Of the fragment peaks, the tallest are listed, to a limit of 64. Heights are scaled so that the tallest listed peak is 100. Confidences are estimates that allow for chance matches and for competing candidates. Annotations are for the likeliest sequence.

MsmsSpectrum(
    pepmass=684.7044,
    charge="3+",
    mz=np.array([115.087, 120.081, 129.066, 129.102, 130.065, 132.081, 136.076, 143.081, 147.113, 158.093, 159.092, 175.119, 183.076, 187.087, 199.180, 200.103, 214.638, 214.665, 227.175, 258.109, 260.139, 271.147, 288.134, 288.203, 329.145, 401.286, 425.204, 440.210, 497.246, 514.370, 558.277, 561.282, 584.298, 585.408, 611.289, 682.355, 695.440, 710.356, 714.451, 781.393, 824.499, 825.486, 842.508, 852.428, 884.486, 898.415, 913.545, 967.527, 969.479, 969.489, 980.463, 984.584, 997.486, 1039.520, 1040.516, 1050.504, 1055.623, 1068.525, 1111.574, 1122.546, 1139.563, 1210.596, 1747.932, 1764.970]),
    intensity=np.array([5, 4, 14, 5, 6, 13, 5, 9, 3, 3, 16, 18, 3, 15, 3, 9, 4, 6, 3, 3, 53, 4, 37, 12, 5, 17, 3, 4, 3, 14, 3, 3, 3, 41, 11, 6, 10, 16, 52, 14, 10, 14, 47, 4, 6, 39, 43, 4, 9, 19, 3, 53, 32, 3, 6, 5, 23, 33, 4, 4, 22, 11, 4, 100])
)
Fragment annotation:
m/z 175.119: y1 +R
m/z 288.203: y2 +L
m/z 401.286: y3 +L
m/z 514.370: y4 +L
m/z 585.408: y5 +A
m/z 714.451: y6 +E
m/z 842.508: y7 +Q
m/z 913.545: y8 +A
m/z 984.584: y9 +A
m/z 1055.623: y10 +A
m/z 1764.970: y17
m/z 288.134: b2 +TW
m/z 558.277: b5 +GGR
m/z 898.415: b8 +PEN
m/z 997.486: b9 +V
m/z 1068.525: b10 +A
m/z 1139.563: b11 +A
m/z 1210.596: b12 +A
m/z 158.093: y1-NH3
m/z 824.499: y7-H2O
m/z 825.486: y7-NH3
m/z 1747.932: y17-NH3
m/z 980.463: b9-NH3
m/z 1050.504: b10-H2O
m/z 561.282: b11-H2O^2
m/z 260.139: a2
m/z 969.489: a9
m/z 115.087: int AA-CO
m/z 143.081: int AA
m/z 199.180: int LL-CO
m/z 200.103: int AQ
m/z 227.175: int LL
m/z 258.109: int QE
m/z 329.145: int AQE
m/z 497.246: int RPEN
m/z 159.092: immonium W
Sequence: TWGGRPENVAAAQEALLLR
Confidence: near certain
Chemical formula: C90H146N28O27
Calculated mass: 2051.0912 Da
Precursor mass error: +0.1 ppm
Share of listed intensity explained: 80%
Backbone bonds with an ion: 13 of 18
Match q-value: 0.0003
Neutral mass: 2051.091 Da
Residues the ladder does not order: T1-W2, G3-R5, P6-N8

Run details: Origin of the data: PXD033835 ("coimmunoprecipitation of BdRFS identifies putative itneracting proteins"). Sampled organism(s): Brachypodium distachyon. Sample conditions: material: leaf; health: healthy; extract: co-immunoprecipitation eluate, in-gel trypsin digest. The peptides result from digestion with trypsin. Instrument used: Q Exactive HF. The peak lists were processed by MaxQuant, which moves fragments of known charge to their 1+ m/z.